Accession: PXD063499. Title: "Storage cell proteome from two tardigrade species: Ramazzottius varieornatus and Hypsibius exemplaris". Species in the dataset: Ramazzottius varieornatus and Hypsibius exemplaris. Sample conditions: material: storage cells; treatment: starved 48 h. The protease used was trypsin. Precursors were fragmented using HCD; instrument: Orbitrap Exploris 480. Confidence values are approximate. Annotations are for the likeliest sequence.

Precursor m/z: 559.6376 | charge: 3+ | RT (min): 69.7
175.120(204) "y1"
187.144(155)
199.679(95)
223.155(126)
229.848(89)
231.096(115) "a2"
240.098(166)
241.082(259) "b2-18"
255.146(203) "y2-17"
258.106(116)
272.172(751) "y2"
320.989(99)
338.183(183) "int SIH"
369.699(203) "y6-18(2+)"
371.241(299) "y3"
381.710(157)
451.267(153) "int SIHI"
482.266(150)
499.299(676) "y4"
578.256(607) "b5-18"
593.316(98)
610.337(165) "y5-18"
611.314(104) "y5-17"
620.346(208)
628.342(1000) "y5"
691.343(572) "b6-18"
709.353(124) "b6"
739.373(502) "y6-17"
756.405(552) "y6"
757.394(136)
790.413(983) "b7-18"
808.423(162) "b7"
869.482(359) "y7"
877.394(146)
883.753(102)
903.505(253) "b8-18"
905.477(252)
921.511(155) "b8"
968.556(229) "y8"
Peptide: EESIHIVLQEQVPR - 99%
Modifications: none; Chemical formula: C73H121N21O24; Mass error: +1.0 ppm; Intensity explained: 81%; Backbone bonds with an ion: 8 of 13; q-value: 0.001; Precursor neutral mass: 1675.891 Da